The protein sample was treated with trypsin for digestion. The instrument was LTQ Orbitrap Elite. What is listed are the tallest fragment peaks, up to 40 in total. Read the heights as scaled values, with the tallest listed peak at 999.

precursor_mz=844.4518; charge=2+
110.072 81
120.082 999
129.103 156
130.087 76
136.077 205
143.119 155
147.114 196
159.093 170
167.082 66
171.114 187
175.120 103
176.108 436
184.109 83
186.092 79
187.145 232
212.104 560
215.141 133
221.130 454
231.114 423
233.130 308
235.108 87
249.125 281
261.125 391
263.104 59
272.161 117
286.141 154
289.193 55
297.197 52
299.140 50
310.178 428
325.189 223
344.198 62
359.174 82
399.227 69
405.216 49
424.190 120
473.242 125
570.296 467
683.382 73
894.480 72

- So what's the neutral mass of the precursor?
  1686.889 Da, the result of (m/z minus 1.00728) times 2.

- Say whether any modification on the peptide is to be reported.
  No, none to report.

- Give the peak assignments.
  147.114: y1+ | 310.178: y2+ | 473.242: y3+ | 570.296: y4+ | 683.382: y5+ | 894.480: y7+ | 249.125: b2+ | 129.103: y1-H2O+ | 130.087: y1-NH3+ | 231.114: b2-H2O+ | 344.198: b3-H2O+ | 221.130: a2+ | 143.119: LG-CO internal | 171.114: LG internal | 184.109: PN-CO internal | 187.145: TL-CO internal | 212.104: PN internal | 215.141: TL internal | 233.130: PY-CO internal | 235.108: DF-CO internal | 261.125: PY internal | 263.104: DF internal | 272.161: TLG internal | 286.141: GLD internal | 325.189: PNL internal | 359.174: FPN internal | 399.227: LGLD internal | 424.190: PYY internal | 120.082: immonium F | 136.077: immonium Y

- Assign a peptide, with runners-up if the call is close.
  FTLGLDFPNLPYYK
Confidence: confident
Runners-up: none

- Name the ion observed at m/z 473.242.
  At m/z 473.242 the ion is y3+, which denotes the last 3 residues (YYK), charge 1+.

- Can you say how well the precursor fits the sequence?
  Error +13.8 ppm vs. calculated m/z 844.4401.

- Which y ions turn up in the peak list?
  y1, y2, y3, y4, y5 and y7.

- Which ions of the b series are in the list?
  b2.